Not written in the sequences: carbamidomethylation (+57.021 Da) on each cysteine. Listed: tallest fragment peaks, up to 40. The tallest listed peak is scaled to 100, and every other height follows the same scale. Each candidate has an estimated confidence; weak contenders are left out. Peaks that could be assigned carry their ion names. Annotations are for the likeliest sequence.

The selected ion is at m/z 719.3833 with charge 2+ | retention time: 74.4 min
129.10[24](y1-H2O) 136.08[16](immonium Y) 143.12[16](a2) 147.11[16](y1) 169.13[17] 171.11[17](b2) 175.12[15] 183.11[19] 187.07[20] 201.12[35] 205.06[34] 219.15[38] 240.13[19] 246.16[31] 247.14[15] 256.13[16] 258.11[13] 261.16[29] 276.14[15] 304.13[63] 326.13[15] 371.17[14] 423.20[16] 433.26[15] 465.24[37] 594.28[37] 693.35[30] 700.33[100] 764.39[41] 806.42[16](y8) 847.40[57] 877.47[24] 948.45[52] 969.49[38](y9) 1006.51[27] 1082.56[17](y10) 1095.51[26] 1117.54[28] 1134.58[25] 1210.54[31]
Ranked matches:
- GIGQIYTGLDSSVK - strong, 90%
Modifications: none; Error: +0.7 ppm; Explained intensity: 14%; Bonds covered: 5 of 13; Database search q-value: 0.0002
Probably mixed in: M[Oxidation]GVQEIAVEGFNK/2 at m/z 719.35, with b2 205.06, y2 261.16, b3 304.13, y4 465.24, y5 594.28, y6 693.35, y7 764.39, y9 1006.51, y10 1134.58

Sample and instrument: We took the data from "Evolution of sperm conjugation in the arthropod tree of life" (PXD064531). Recorded for this sample: organism: Cuerna striata; material: spermatostyles (pooled from several males); extract: SDS-PAGE gel slice, in-gel tryptic digest; fraction: gel slice 2. The digestion used trypsin. The measurements were made on Orbitrap Fusion Lumos.